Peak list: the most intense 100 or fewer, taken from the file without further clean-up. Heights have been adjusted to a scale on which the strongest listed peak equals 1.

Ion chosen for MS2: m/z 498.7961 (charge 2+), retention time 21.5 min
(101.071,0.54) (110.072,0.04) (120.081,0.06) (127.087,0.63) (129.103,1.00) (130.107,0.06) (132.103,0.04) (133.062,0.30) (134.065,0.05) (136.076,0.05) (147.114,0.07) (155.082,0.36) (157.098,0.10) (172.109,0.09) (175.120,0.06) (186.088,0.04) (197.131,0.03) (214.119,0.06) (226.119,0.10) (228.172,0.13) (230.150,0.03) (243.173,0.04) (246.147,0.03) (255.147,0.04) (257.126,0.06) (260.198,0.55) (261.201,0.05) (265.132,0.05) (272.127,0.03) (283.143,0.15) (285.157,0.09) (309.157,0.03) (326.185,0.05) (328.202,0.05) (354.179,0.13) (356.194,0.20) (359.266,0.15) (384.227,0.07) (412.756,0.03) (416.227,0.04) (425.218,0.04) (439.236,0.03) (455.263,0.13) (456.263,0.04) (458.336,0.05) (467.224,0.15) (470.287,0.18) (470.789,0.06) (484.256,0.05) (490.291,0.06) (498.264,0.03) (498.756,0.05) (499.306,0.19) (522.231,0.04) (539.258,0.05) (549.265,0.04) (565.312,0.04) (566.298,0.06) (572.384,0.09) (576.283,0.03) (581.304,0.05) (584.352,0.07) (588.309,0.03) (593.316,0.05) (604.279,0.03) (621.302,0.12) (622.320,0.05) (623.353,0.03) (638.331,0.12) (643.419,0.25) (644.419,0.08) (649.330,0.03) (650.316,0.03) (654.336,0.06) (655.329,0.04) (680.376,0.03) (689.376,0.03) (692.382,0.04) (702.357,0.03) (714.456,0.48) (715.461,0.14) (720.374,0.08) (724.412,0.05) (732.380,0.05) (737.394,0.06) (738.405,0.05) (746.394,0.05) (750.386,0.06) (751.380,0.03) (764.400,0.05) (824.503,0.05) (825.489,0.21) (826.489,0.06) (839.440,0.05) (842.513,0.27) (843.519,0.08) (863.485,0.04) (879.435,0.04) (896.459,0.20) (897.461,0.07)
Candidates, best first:
1. GPQAANVVKL - 99%
PTMs: none
Elemental formula: C44H77N13O13
Calculated monoisotopic mass: 995.5764 Da
Share of listed intensity explained: 59%
Bonds covered: 9 of 9
Assigned peaks:
- immonium Q, 101.071
- a2, 127.087
- y1, 132.103
- b2, 155.082
- AN internal, 186.088
- NV internal, 214.119
- PQ internal, 226.119
- VK internal, 228.172
- y2-17, 243.173
- a3, 255.147
- AAN internal, 257.126
- y2, 260.198
- y2 iso1, 261.201
- b3-18, 265.132
- b3, 283.143
- ANV internal, 285.157
- a4, 326.185
- b4, 354.179
- AANV internal, 356.194
- y3, 359.266
- ANVV internal, 384.227
- b5, 425.218
- y4, 458.336
- y9^2+, 470.287
- y9^2+ iso1, 470.789
- prec-17^2+, 490.291
- b6-17, 522.231
- b6, 539.258
- y5, 572.384
- PQAANV internal, 581.304
- b7-17, 621.302
- b7, 638.331
- y6, 643.419
- y6 iso1, 644.419
- y7, 714.456
- y7 iso1, 715.461
- b8-17, 720.374
- b8, 737.394
- y8-17, 825.489
- y8-17 iso1, 826.489
- y8, 842.513
- y8 iso1, 843.519

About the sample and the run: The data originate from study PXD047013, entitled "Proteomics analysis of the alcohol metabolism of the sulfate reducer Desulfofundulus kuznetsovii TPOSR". The material is from Desulfofundulus sp. TPOSR. Experimental condition: strain: TPOSR (DSM 110707); genome: GCF_011393055.1; material: cells; treatment: lactate (20 mM) as electron donor; time: mid-exponential phase. The proteins had been digested by trypsin. Fragmentation was carried out by HCD, with Orbitrap Exploris 480 as the instrument.